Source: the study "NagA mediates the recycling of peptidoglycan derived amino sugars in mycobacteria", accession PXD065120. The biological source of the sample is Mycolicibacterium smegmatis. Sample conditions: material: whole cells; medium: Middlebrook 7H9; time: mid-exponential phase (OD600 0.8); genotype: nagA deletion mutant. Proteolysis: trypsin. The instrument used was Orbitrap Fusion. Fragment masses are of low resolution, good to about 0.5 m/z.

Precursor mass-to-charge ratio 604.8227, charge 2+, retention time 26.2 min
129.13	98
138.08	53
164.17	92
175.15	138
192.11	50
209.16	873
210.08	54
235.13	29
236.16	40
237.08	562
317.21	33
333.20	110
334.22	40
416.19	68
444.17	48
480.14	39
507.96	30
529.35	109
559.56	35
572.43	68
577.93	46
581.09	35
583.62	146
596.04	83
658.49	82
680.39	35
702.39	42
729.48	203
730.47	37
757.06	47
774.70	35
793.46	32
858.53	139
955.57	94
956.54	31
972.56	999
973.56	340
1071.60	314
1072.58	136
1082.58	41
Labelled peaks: 175.15: y1 | 209.16: a2 | 237.08: b2 | 317.21: y3 | 333.20: b3-H2O | 416.19: y4 | 480.14: b4 | 529.35: y5 | 596.04: precursor-H2O²⁺ | 658.49: y6 | 680.39: b6 | 729.48: y7 | 730.47: y7 iso1 | 793.46: b7 | 858.53: y8 | 955.57: y9-NH3 | 956.54: y9-NH3 iso1 | 972.56: y9 | 973.56: y9 iso1 | 1071.60: y10 | 1072.58: y10 iso1
Likeliest peptide: HVNEAEIVAAR (99%)
Modifications: none
Precursor error: -0.1 ppm
Explained intensity: 81%
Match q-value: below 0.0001
Observed mass: 1207.631 Da